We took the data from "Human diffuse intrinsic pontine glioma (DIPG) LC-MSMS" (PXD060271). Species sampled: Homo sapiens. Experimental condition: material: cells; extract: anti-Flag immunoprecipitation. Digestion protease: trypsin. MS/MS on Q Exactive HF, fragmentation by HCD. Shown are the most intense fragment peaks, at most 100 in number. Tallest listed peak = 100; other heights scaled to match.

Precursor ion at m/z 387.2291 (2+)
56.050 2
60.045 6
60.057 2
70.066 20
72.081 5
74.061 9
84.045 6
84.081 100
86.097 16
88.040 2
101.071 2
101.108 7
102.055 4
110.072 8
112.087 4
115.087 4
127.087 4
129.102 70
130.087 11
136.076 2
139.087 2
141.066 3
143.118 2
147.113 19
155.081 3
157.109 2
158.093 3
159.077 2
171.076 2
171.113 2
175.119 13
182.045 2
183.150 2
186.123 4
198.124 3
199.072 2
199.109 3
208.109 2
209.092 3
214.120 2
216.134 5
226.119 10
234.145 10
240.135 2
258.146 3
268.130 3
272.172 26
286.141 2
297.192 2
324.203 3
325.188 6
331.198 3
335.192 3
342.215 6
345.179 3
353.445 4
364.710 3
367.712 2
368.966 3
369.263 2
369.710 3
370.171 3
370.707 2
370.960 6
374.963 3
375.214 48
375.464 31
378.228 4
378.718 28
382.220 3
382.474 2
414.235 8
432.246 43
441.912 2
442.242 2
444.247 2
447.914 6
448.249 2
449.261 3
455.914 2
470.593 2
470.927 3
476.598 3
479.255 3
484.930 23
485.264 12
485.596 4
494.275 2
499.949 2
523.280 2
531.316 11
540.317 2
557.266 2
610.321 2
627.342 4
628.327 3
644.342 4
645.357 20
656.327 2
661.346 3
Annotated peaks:
147.113,y1 +K
234.145,y2 +S
335.192,y3 +T
432.246,y4 +P
531.316,y5 +V
645.357,y6 +N
342.215,b3 +KNV
540.317,b5 +PT
627.342,b6 +S
129.102,y1-18
130.087,y1-17
216.134,y2-18
414.235,y4-18
628.327,y6-17
226.119,b2-17
324.203,b3-18
325.188,b3-17
523.280,b5-17
610.321,b6-17
101.108,a1
378.228,p-18^2
378.718,p-17^2
268.130,int PTS-18
286.141,int PTS
60.045,immonium S
70.066,immonium P
72.081,immonium V
74.061,immonium T
84.081,immonium K-17
Sequence: KNVPTSK
Chance of being right: 0.99
Formula: C33H60N10O11; Calculated mass: 772.4443 Da; Cleavages seen: 6 of 6; Source protein: Small ribosomal subunit protein uS9m (MRPS9, P82933); Protein positions: 59-65; Organism: Homo sapiens; Residues the ladder does not order: none